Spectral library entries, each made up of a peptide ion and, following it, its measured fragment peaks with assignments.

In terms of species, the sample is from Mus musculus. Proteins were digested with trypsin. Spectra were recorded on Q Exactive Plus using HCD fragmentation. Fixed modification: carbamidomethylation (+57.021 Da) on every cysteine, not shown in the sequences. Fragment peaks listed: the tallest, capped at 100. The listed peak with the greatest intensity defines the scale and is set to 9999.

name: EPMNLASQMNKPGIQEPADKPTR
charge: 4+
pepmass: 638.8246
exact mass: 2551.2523
# mass/charge	Intensity	Ion
175.118	471	y1
181.097	642
187.107	9999
187.143	592
197.128	149
199.180	187
200.101	209
200.137	175
201.069	206
209.092	475	b2-H2O
215.102	5556
215.137	448
216.102	749
225.122	249
226.118	535
227.174	151
228.133	273
234.121	165
242.150	1302
244.092	1398
246.090	698
247.110	439
256.129	184
260.195	463
276.164	228	y2
286.140	1072
287.137	540
315.130	200
340.132	778	b3-H2O
343.160	225
353.181	155
361.187	151
373.217	526	y3
373.277	241
384.149	165
392.720	1357	y7++
396.225	216
409.153	590
426.180	163
444.315	153
448.238	182	y8-H2O++
454.174	635	b4-H2O
458.186	194
501.313	1345	y4
531.351	1040
541.261	161
565.239	202
567.260	643	b5-H2O
600.221	183
611.327	174
616.342	216	y5
620.321	647
629.324	155
632.992	477	y17+++
647.362	159
654.848	1177	y12++
660.392	823
678.323	501
691.361	591
731.319	209
747.424	2946
761.386	162
767.404	260	y7-NH3
776.419	154
784.435	1930	y7
793.349	756
794.363	235
802.375	157
803.376	160
809.414	146
818.460	2583
820.428	209
835.414	153
837.413	198
841.430	487	y15++
842.455	178
845.404	183
846.429	526
890.443	171
897.440	176
907.449	163
913.476	453	y8
920.427	659
933.494	1241
948.983	465	y17++
962.488	242
963.456	1174
984.491	277	y18++
990.508	4685
992.499	930
1000.496	224
1033.507	191
1034.492	2800
1041.531	190	y9
1043.532	239
1061.545	5297
1064.506	724
1156.582	170
1308.686	748	y12
1487.594	155
Certainty: very likely

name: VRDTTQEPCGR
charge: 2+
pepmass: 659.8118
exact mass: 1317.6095
# mass/charge	Intensity	Ion
91.502	563
97.728	1217
97.733	620
101.071	923	imm. Q
102.056	585	imm. E
103.191	475
110.072	5047
110.078	515
112.051	1863
112.087	1152	imm. R-NH3
113.395	459
115.087	676
123.279	427
126.055	1833
129.102	9178
136.062	480
136.076	3137
138.055	3097
141.102	527
147.113	1067
156.077	812
158.092	1188	y1-NH3
159.077	634
160.414	480
168.066	753
175.119	4996	y1
183.113	530
187.071	499
204.087	2407
216.134	876
222.124	517
229.118	809
232.141	689	y2
239.151	3629	b2-NH3
240.134	551
244.094	496
244.166	3355
252.108	941
256.177	1203	b2
272.172	714
274.094	846
274.186	1027
274.553	516
286.414	523
288.203	2578
299.139	870
304.160	613
332.138	735
345.178	567
371.205	2565	b3
387.192	524
403.172	541
408.128	540
415.228	755
434.232	612
443.178	796
450.412	575
460.263	1062
472.197	2870	y4-NH3
489.225	9999	y4
560.273	961
561.279	1132
589.282	612
595.256	673
602.269	634
610.277	664	y10++
614.305	578
618.275	846	y5
637.803	2719
642.310	4092
647.310	2108
650.306	602
650.804	3533	precursor-H2O++
651.294	3041	precursor-NH3++
653.286	679
701.359	2309	b6
730.304	653
730.799	869
746.325	1144	y6
785.370	715
802.407	3680	a7
821.134	577
830.400	9534	b7
843.403	791
847.374	1116	y7
863.384	730
948.418	2834	y8
971.446	663
992.426	2191
1045.438	816	y9-H2O
1063.443	4560	y9
1087.468	696	b9
1088.456	664
1144.500	728	b10
1162.506	732
Certainty: near certain

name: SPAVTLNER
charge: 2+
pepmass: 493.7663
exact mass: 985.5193
# mass/charge	Intensity	Ion
70.066	9999	imm. P
70.260	267
72.081	1929	imm. V
74.061	294	imm. T
84.045	477	imm. E-H2O
84.081	1877
86.097	4655	imm. L/I
87.056	199	imm. N
88.040	185
98.060	643
101.071	340
102.055	307	imm. E
104.053	381
110.071	620
112.087	216	imm. R-NH3
120.081	737
126.055	929
129.102	1636
130.086	587
131.118	365
136.075	797
141.102	1153	internal PA-CO
143.081	1123
143.118	832	internal AV-CO
147.112	1146
154.050	481
157.097	3261	a2
157.132	270
166.086	310
167.118	239
169.097	1712	internal PA
171.076	201
171.112	337	internal AV
171.149	259
173.128	295	internal VT-CO
175.119	1709	y1
183.149	1673
185.092	2888	b2
185.129	186
191.084	691
195.112	321
200.139	359
201.123	434	internal VT
211.144	1166
215.139	211	internal TL
219.079	186
225.123	195
226.118	280
228.134	226	a3
234.145	478
238.118	635	b3-H2O
242.149	327
248.160	193
256.129	3820	b3
268.164	473	internal PAV
278.154	199
294.147	258
327.201	687	a4
340.707	552
353.192	191
355.196	331	b4
358.209	241
371.202	587
380.229	333
389.234	2602
401.175	269	y3-NH3
407.266	223
418.203	597	y3
428.754	405
437.760	2408
450.251	1058	y8++
460.248	268
475.253	184
476.268	213
531.288	1262	y4
534.230	223
544.321	379
545.268	182
560.275	245
605.265	204
614.321	237	y5-H2O
632.334	5537	y5
641.367	209
649.363	354
662.398	182
673.361	267
674.354	197
680.409	1670
703.369	295
731.402	3154	y6
744.400	605
751.364	483
759.450	448
767.362	194
777.460	4179
787.428	186
802.440	3576	y7
817.399	301
874.510	202
888.434	256
Certainty: near certain

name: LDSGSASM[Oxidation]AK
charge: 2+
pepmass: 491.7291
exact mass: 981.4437
# mass/charge	Intensity	Ion
70.066	2199
72.081	214
74.061	450
84.045	673
84.081	1141	imm. K-NH3
86.097	9999	imm. L/I
88.040	204	imm. D
101.072	305
102.055	723
104.053	454	imm. M
110.072	273
112.051	188
112.087	184
115.087	171
117.066	180	internal SG-CO
129.066	358
129.102	1970	y1-H2O
130.087	445	y1-NH3
136.062	474
136.076	782
141.066	150	internal SA-H2O
141.102	222
145.061	430	internal SG
147.077	304
147.113	735	y1
155.082	248
157.134	607
159.076	385	internal SA
167.082	164
169.097	176
171.076	200
175.072	322	internal DS-CO
175.119	1009
183.113	2174
187.072	205
189.087	161
195.077	187
201.124	3264	a2
203.066	252	internal DS
205.101	263
207.113	331
213.087	218
216.134	268
217.083	214
218.150	437	y2
226.119	253
229.118	3310	b2
232.094	188	internal SGS
241.082	170
242.077	209
272.172	904
296.642	384	y6-H2O++
301.188	265	y3-CH4SO
304.163	291
306.112	162	internal ASM[Oxidation]
316.151	325	b3
325.152	186	y7-H2O++
327.167	154
327.689	241
329.110	171
336.670	161
355.159	208	b4-H2O
365.186	547	y3
368.668	579	y8-H2O++
372.225	390
388.219	482	y4-CH4SO
426.180	330	y9-H2O++
428.262	1666
433.728	1149
452.217	1231	y4
459.260	489	y5-CH4SO
478.229	170
511.260	153
513.280	156
523.257	1157	y5
546.290	719	y6-CH4SO
592.328	232
603.309	862	y7-CH4SO
610.283	929	y6
627.323	171
640.347	162
646.849	160
655.354	790
667.309	1302	y7
672.333	252
688.325	240
690.342	3110	y8-CH4SO
704.351	181
705.363	222
736.332	259	y8-H2O
749.330	306
752.327	416
754.340	2966	y8
787.359	439
805.369	1193	y9-CH4SO
820.369	157
851.360	524	y9-H2O
852.351	212
853.372	179
869.367	1182	y9
Certainty: near certain